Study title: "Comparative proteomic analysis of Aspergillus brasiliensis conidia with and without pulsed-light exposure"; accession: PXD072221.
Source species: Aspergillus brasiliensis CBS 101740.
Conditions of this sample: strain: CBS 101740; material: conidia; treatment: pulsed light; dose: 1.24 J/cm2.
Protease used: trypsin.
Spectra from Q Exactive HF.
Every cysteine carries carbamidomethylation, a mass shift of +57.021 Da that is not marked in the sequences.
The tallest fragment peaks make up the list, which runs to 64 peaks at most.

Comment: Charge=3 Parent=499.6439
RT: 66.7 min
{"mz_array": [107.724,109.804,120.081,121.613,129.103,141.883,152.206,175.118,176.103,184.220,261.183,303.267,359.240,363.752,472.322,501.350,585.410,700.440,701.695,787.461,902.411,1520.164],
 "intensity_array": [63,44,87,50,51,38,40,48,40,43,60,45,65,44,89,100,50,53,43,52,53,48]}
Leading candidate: LKQVQISDLLALR
Confidence in the match: 0.99
Next best: nothing close
Mods: none
Formula: C67H121N19O19
Calculated monoisotopic mass: 1495.9086 Da
Share of listed intensity explained: 30%
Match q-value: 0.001
Source protein: Zn(2)-C6 fungal-type domain-containing protein (ASPBRDRAFT_120620, A0A1L9USY5)
Location: 509-521
Taxon: Aspergillus brasiliensis
Measured neutral mass: 1495.910 Da
Assignments: y1 = 175.118, y3 = 359.240, y4 = 472.322, y5 = 585.410, y6 = 700.440, y7 = 787.461